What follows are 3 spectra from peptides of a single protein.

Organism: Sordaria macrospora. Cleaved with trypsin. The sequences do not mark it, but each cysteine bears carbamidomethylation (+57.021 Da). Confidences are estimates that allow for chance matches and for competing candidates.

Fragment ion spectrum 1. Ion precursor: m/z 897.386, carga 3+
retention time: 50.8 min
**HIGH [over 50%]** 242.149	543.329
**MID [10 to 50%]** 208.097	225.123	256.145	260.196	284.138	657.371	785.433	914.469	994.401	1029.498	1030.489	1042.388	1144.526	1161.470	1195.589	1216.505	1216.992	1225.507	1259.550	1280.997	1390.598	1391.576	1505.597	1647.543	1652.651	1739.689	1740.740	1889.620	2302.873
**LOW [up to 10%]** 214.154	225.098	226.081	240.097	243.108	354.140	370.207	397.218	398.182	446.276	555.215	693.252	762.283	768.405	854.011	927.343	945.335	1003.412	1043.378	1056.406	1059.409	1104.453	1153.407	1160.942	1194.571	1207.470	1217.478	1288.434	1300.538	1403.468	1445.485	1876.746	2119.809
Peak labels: 214.154 (a2), 225.098 (internal HS), 225.123 (b2-NH3), 242.149 (b2), 243.108 (internal QN), 256.145 (internal PW-CO), 260.196 (y2), 284.138 (internal PW), 370.207 (b3), 398.182 (internal NPW), 446.276 (y3), 543.329 (y4), 657.371 (y5), 768.405 (y6-NH3), 785.433 (y6), 914.469 (y7), 994.401 (y16-NH3++), 1029.498 (y8), 1144.526 (y9), 1207.470 (b20-NH3++), 1259.550 (y10), 1300.538 (b11), 1390.598 (y11)
Sequence: LQQNSDQHSFDMDDDEQNPWIK 0.99

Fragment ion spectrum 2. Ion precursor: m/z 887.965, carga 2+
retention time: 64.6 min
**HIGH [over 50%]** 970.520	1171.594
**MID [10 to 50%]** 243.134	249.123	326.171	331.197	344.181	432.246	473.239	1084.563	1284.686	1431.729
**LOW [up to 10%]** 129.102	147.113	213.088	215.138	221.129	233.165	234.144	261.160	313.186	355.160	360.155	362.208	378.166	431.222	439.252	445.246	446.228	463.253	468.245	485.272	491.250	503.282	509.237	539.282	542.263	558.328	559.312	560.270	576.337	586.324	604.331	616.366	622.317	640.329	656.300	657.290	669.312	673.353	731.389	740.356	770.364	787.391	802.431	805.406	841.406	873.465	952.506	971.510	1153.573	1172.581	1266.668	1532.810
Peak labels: 129.102 (y1-H2O), 147.113 (y1), 215.138 (a2), 221.129 (internal TF-CO), 233.165 (internal FL-CO), 234.144 (y2), 243.134 (b2), 249.123 (internal TF), 261.160 (internal FL), 313.186 (y3-H2O), 326.171 (b3-H2O), 331.197 (y3), 344.181 (b3), 355.160 (internal PAAD), 360.155 (internal ETF-H2O), 362.208 (internal TFL), 378.166 (internal ETF), 432.246 (y4), 463.253 (a4), 468.245 (internal PAADI), 473.239 (b4-H2O), 485.272 (y5-H2O), 491.250 (b4), 503.282 (y5), 539.282 (internal PAADIA), 576.337 (a5), 586.324 (b5-H2O), 604.331 (b5), 616.366 (y6), 673.353 (b6-H2O), 731.389 (y7), 787.391 (b7-H2O), 802.431 (y8), 805.406 (b7), 873.465 (y9), 952.506 (y10-H2O), 970.520 (y10), 1084.563 (y11), 1153.573 (y12-H2O), 1171.594 (y12), 1266.668 (y13-H2O), 1284.686 (y13)
Sequence: LETFLSNPAADIATPSK 0.99

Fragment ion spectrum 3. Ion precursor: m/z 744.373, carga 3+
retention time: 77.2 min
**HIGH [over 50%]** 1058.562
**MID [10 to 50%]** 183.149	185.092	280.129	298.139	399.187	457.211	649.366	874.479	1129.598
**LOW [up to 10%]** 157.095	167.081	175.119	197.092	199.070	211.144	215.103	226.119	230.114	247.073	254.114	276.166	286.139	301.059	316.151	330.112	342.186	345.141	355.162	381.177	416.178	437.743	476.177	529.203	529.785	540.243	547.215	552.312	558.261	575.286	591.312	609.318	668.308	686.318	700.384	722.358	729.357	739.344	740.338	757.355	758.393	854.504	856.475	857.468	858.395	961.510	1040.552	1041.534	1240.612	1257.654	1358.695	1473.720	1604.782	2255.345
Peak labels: 157.095 (internal PS-CO), 167.081 (internal PS-H2O), 175.119 (y1), 183.149 (internal PI-CO), 185.092 (internal PS), 197.092 (b2-H2O), 211.144 (internal PI), 215.103 (b2), 226.119 (internal PQ), 230.114 (internal TQ), 247.073 (internal MD), 276.166 (y2), 298.139 (b3-H2O), 316.151 (b3), 342.186 (internal PIM), 345.141 (internal DTQ), 399.187 (b4-H2O), 416.178 (internal DTQA), 437.743 (y7++), 457.211 (internal PIMD), 529.785 (y9++), 552.312 (y4), 558.261 (internal PIMDT), 609.318 (b6-H2O), 649.366 (y5), 686.318 (internal PIMDTQ), 856.475 (y7-H2O), 874.479 (y7), 961.510 (y8), 1040.552 (y9-H2O), 1041.534 (y9-NH3), 1058.562 (y9), 1129.598 (y10), 1257.654 (y11), 1358.695 (y12), 1473.720 (y13), 1604.782 (y14)
Sequence: (ac)-ATTTPIMDTQAPSPQPYLTR 0.99

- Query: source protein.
  F-box domain-containing protein (SMACR_03155, A0A8S8ZZM6).

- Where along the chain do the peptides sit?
  ATTTPIMDTQAPSPQPYLTR (2-21), LQQNSDQHSFDMDDDEQNPWIK (376-397), LETFLSNPAADIATPSK (475-491).

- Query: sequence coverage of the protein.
  covered=59; length=530 residues; coverage=11%